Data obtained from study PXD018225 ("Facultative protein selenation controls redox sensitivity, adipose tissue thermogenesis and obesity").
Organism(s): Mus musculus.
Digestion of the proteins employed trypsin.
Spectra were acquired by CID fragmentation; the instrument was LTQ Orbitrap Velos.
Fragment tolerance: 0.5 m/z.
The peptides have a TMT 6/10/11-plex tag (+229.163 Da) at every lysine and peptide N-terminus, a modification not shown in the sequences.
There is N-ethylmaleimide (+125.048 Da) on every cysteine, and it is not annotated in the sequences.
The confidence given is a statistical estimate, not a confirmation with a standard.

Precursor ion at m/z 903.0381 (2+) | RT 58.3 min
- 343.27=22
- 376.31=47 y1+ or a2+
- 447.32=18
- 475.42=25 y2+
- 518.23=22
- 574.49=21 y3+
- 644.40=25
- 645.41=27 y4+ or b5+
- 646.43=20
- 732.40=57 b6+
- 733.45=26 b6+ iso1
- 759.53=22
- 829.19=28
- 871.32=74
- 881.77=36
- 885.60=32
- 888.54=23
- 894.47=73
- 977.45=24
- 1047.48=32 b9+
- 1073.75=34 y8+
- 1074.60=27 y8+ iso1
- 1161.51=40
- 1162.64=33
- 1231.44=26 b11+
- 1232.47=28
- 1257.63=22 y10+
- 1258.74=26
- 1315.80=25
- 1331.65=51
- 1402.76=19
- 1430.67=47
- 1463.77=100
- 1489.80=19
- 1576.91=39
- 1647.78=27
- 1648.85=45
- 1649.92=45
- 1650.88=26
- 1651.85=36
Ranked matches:
1) SSSGPSPFALAVVK - 0.99
Matched intensity: 25%; Bonds covered: 5 of 13; From protein: Cordon-bleu protein-like 1 (Cobll1, Q3UMF0); Species: Mus musculus; Measured neutral mass: 1804.062 Da; Termini: one end was not made by the enzyme